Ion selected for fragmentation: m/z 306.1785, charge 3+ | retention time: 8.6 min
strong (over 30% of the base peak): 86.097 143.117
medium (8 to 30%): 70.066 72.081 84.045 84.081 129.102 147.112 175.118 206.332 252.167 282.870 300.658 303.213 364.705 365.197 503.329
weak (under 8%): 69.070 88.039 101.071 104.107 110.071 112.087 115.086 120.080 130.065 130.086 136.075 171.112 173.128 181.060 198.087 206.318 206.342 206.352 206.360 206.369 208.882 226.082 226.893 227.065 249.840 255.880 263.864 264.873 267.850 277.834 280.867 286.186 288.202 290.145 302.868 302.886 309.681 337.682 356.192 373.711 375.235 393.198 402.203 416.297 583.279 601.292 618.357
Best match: GLQDSIRK - 0.99
Chemical formula: C38H69N13O13; Theoretical neutral mass: 915.5138 Da; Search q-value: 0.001; From protein: Desmoplakin (Dsp, E9Q557); Taxon: Mus musculus
Peak identities: {"Q-NH3 immonium": 84.045, "K-NH3 immonium": 84.081, "L/I immonium": 86.097, "D immonium": 88.039, "Q immonium": 101.071, "R-NH3 immonium": 112.087, "y1-H2O": 129.102, "y1-NH3": 130.086, "a2": 143.117, "y1": 147.112, "b2": 171.112, "y4^2": 252.167, "y2-NH3": 286.186, "y2": 303.213, "y5^2": 309.681, "y6-H2O^2": 364.705, "y6-NH3^2": 365.197, "y6^2": 373.711, "y3": 416.297, "y4": 503.329, "y5": 618.357}

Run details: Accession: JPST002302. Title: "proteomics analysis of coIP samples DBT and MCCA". The sample was sourced from Mus musculus. Experimental condition: genotype: wild type; treatment: IgG control pull-down. Enzyme used for proteolysis: trypsin. Fragment spectra were generated by HCD and measured on Q Exactive.